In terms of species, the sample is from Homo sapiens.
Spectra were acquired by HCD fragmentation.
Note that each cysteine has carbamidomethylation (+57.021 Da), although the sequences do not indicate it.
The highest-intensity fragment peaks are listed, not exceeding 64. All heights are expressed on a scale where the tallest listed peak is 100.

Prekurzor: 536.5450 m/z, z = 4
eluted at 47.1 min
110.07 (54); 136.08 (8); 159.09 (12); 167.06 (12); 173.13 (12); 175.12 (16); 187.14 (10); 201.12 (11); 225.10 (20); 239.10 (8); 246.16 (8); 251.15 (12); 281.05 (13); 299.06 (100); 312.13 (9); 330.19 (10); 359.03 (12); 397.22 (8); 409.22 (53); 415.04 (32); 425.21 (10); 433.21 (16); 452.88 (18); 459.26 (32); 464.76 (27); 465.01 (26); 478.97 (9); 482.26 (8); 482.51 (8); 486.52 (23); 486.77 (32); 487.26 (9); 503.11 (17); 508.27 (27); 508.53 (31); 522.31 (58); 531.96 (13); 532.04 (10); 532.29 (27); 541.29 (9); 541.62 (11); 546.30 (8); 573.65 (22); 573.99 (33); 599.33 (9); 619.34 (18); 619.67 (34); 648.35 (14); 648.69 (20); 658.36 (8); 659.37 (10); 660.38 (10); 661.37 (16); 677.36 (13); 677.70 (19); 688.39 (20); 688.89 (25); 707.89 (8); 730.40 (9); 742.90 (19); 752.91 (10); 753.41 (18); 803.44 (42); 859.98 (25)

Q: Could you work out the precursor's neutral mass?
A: 2142.151 Da, i.e. (m/z − 1.00728) × 4.

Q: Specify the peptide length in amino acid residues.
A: 19 residues.

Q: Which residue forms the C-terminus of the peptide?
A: That is arginine (R).

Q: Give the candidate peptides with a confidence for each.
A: LSSHLTEGPHRVVAHLYAR (prob. 0.99)

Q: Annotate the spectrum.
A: 110.07 imm(H) | 136.08 imm(Y) | 173.13 a2 | 175.12 y1 | 201.12 b2 | 225.10 int SH | 246.16 y2 | 251.15 int HL | 312.13 int SSH | 330.19 y5++ | 397.22 a4 | 409.22 y3 | 425.21 b4 | 459.26 y12+++ | 464.76 y16++++ | 465.01 y16++++ iso1 | 486.52 y17++++ | 486.77 y17++++ iso1 | 508.27 y18++++ | 508.53 y18++++ iso1 | 522.31 y4 | 532.04 p-H2O++++ | 541.29 b15+++ | 541.62 b15+++ iso1 | 573.65 y15+++ | 573.99 y15+++ iso1 | 619.34 y16+++ | 619.67 y16+++ iso1 | 648.35 y17+++ | 648.69 y17+++ iso1 | 659.37 y5 | 677.36 y18+++ | 677.70 y18+++ iso1 | 688.39 y12++ | 688.89 y12++ iso1 | 730.40 y6 | 742.90 b14++ | 752.91 y13++ | 803.44 y14++ | 859.98 y15++